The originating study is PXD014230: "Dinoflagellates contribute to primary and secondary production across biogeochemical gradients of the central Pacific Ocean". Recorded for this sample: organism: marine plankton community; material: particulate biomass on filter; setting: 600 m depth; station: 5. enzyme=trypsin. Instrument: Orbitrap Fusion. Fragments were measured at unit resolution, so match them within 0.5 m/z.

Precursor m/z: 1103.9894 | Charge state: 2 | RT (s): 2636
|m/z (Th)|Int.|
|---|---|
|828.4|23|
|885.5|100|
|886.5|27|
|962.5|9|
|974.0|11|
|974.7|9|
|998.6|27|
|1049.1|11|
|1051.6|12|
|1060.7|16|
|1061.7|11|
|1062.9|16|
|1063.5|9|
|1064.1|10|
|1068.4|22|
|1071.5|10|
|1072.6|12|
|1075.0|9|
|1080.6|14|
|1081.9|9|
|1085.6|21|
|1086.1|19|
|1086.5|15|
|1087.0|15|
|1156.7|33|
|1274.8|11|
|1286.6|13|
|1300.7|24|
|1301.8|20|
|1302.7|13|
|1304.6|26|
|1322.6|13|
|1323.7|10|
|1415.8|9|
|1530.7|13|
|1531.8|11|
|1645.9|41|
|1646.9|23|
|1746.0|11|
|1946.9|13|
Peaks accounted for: y6+ 828.4; y7+ 885.5; y8+ 998.6; y10+ 1156.7; y12+ 1300.7; y13+ 1415.8; y14+ 1530.7; y15+ 1645.9; y18+ 1946.9; y18++ 974.0; b10+ 1051.6; b13+ 1322.6; b13-H2O+ 1304.6; y7+ 13C 886.5; y12+ 13C 1301.8; b13+ 13C 1323.7; y14+ 13C 1531.8; y15+ 13C 1646.9
Sequences that fit:
* M(ox)ISDVDDDGSGTIGYEEFLK (90%)
Modified residues: oxidation on M1
Formula: C94H143N21O38S
Precursor error: +0.9 ppm
Bond coverage: 9 of 19
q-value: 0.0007
Measured neutral mass: 2205.964 Da